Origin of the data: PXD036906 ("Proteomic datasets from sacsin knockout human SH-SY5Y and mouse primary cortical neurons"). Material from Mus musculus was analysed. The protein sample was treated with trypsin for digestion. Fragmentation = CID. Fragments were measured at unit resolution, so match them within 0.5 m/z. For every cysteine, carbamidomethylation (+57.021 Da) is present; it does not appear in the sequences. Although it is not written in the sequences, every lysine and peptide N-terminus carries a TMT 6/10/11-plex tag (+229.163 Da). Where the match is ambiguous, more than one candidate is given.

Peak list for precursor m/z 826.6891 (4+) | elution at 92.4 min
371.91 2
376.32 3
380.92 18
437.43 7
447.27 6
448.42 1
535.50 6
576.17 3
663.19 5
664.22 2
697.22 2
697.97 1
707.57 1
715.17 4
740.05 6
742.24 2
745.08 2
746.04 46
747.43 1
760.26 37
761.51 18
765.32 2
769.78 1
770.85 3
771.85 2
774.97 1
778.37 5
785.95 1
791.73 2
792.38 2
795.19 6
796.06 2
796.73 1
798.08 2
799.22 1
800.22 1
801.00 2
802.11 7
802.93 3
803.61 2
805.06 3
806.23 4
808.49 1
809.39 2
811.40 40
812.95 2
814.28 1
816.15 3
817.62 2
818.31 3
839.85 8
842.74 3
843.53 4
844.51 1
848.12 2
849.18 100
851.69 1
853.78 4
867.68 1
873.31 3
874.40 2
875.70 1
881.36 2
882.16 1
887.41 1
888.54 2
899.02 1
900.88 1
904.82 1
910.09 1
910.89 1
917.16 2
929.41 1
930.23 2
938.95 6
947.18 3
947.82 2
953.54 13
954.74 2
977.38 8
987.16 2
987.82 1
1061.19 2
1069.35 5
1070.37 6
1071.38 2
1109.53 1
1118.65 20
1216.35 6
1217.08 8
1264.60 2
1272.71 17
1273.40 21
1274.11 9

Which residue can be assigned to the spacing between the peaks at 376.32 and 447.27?
A difference of 70.95 is observed; it matches alanine (A), residue mass 71.04.

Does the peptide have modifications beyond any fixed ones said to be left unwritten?
No.

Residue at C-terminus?
Residue: lysine (K).

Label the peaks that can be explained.
mz,ion
376.32,y1
380.92,y5++
447.27,y2
448.42,y2 13C
576.17,y3
663.19,y4
664.22,y4 13C
746.04,b18+++
760.26,y5
770.85,b12++
811.40,b20+++
849.18,b21+++
987.16,b16++
1272.71,b21++

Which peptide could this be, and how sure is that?
GWNSAPGPFHLFPHTPFDPVLPSEAK
Estimated probability: 99%

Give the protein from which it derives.
Exostosin-like 3 (Extl3, Q9WVL6), residues 602 to 627.

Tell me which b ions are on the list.
b12, b16, b18, b20 and b21.